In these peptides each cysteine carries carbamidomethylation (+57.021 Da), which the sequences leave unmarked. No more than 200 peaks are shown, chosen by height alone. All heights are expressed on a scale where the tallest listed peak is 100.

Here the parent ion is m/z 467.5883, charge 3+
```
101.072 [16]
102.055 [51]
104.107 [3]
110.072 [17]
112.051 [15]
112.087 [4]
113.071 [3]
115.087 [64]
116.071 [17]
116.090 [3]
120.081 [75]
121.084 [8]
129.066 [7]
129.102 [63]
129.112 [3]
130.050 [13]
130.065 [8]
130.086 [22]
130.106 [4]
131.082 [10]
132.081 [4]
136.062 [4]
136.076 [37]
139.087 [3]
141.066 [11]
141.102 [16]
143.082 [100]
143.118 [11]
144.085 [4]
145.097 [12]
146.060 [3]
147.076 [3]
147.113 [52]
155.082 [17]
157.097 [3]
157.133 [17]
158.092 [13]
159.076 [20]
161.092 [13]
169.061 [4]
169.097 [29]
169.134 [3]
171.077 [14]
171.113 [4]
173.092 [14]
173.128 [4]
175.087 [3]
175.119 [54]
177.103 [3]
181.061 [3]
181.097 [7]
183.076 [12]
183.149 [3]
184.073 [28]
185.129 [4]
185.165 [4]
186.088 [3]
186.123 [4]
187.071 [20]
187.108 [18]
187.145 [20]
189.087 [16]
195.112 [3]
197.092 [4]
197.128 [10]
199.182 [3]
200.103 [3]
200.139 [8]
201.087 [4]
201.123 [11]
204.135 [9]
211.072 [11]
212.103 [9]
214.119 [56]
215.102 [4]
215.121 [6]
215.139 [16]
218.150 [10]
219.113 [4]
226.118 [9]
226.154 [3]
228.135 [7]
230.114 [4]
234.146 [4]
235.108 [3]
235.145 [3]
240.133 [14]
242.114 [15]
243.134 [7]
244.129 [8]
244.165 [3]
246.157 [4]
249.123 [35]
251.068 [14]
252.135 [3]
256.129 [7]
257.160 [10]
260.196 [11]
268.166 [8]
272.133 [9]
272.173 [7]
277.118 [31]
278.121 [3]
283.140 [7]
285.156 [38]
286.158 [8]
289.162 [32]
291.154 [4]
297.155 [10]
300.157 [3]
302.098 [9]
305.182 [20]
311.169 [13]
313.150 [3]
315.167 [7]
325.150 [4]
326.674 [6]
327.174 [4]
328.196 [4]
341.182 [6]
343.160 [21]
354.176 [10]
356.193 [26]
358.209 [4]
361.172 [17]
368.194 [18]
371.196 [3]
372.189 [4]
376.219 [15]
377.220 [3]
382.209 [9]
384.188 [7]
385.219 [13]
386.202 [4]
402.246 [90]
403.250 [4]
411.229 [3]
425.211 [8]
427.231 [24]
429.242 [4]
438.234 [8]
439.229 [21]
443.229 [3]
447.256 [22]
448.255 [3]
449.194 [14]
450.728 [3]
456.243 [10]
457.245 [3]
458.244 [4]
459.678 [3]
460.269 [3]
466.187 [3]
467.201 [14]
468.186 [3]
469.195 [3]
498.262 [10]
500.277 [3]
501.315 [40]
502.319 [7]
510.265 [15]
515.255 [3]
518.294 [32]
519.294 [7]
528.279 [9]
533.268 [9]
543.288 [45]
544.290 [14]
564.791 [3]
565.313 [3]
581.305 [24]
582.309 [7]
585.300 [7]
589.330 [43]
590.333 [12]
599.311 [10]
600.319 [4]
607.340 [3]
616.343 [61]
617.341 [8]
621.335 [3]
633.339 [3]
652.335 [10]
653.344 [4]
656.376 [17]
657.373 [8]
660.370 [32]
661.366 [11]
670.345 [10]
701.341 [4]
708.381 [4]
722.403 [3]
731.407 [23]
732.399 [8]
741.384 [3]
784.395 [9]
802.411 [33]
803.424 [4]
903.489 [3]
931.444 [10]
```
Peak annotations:
* 147.113 = y1 +K
* 218.150 = y2 +A
* 305.182 = y3 +S
* 376.219 = y4 +A
* 447.256 = y5 +A
* 518.294 = y6 +A
* 589.330 = y7 +A
* 660.370 = y8 +A
* 731.407 = y9 +A
* 903.489 = y11 +TA
* 143.082 = b2 +AA
* 214.119 = b3 +A
* 285.156 = b4 +A
* 356.193 = b5 +A
* 427.231 = b6 +A
* 498.262 = b7 +A
* 599.311 = b8 +T
* 741.384 = b10 +AA
* 129.102 = y1-H2O
* 130.086 = y1-NH3
* 200.139 = y2-H2O
* 201.123 = y2-NH3
* 358.209 = y4-H2O
* 429.242 = y5-H2O
* 581.305 = b8-H2O
* 652.335 = b9-H2O
* 115.087 = a2
* 186.123 = a3
* 257.160 = a4
* 328.196 = a5
* 212.103 = int AAS-H2O
* 226.118 = int AAT-H2O
* 230.114 = int AAS
* 244.129 = int AAT
* 315.167 = int AAAT
* 116.090 = a2 13C
* 144.085 = b2 13C
* 215.121 = b3 13C
* 286.158 = b4 13C
* 377.220 = y4 13C
* 519.294 = y6 13C
* 582.309 = b8-H2O 13C
* 590.333 = y7 13C
* 600.319 = b8 13C
* 653.344 = b9-H2O 13C
Best match: AAAAAAATAAAAAAASAK
Posterior probability: 0.99
Formula: C58H101N19O21
Theoretical neutral mass: 1399.7419 Da
Error: +0.8 ppm
Explained intensity: 33%
Cleavages seen: 16 of 17
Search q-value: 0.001
From protein: NAD(P)-binding domain-containing protein (D9Q98_010055, A0A9D4TN01)
Protein positions: 757-774
Taxon: Chlorella vulgaris
Precursor neutral mass: 1399.743 Da
Residues the ladder does not order: none

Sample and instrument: The biological material was derived from Chlorella vulgaris. Recorded for this sample: material: whole cells; treatment: spark discharge; extract: pellet; time: directly processed. The digesting enzyme was trypsin. Instrument: Q Exactive (fragmentation by HCD).